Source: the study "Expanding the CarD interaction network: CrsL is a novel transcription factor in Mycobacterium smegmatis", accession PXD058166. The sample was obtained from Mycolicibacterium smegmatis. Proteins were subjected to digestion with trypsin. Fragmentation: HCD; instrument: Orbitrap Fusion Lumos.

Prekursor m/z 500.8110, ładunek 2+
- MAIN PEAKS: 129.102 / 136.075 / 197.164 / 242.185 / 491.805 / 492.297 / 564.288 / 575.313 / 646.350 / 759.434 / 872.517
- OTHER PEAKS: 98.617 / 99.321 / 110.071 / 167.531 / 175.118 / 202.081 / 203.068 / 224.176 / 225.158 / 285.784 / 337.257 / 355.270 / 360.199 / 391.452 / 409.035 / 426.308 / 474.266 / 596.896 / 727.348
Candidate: KLLATGLER
Assignment confidence: 99%
Calculated monoisotopic mass: 999.6077 Da
Assignments: 175.118 [y(1)], 474.266 [y(4)], 575.313 [y(5)], 646.350 [y(6)], 759.434 [y(7)], 872.517 [y(8)], 242.185 [b(2)], 355.270 [b(3)], 426.308 [b(4)], 224.176 [b(2)-H2O], 225.158 [b(2)-NH3], 337.257 [b(3)-H2O], 491.805 [prec-H2O++], 492.297 [prec-NH3++]